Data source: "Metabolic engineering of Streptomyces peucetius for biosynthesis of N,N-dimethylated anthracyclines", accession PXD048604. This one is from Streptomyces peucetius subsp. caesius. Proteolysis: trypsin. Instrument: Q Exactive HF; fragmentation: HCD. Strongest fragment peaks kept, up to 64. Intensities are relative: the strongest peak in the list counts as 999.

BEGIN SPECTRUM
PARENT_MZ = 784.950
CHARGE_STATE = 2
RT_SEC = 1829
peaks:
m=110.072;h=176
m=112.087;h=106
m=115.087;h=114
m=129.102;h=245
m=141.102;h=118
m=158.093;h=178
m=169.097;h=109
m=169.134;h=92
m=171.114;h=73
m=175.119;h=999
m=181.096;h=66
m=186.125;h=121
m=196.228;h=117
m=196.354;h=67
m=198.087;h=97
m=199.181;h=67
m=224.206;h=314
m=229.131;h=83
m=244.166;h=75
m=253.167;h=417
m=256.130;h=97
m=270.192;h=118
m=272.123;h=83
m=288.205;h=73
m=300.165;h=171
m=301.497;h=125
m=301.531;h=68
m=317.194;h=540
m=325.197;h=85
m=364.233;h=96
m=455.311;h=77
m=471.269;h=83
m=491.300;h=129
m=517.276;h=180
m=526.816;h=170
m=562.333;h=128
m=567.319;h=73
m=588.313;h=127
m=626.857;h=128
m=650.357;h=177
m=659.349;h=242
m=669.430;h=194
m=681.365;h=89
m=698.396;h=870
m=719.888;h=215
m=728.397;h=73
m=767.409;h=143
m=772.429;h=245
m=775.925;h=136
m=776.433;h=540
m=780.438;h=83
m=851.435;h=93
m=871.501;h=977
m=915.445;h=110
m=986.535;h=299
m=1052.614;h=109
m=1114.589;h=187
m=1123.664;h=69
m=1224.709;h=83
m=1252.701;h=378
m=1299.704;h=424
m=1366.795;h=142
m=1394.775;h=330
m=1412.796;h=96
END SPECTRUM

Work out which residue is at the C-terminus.
Arginine, i.e. R.

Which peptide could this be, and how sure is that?
IRK(+57.02)QDVIAAAEAAR (probable)

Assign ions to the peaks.
112.087 imm. R-NH3; 158.093 y1-NH3; 175.119 y1; 229.131 y2-NH3; 253.167 b2-NH3; 270.192 b2; 272.123 int(AAE); 300.165 y3-NH3; 317.194 y3; 455.311 b3; 491.300 b8^2+; 517.276 y5; 526.816 b9^2+; 562.333 b10^2+; 588.313 y6; 626.857 b11^2+; 650.357 y12^2+; 659.349 y7; 681.365 b5-NH3; 698.396 b5; 719.888 y13-NH3^2+; 728.397 y13^2+; 772.429 y8; 776.433 precursor-NH3^2+; 780.438 b6-NH3; 871.501 y9; 986.535 y10; 1052.614 b9; 1114.589 y11; 1123.664 b10; 1224.709 a11; 1252.701 b11; 1299.704 y12; 1394.775 b13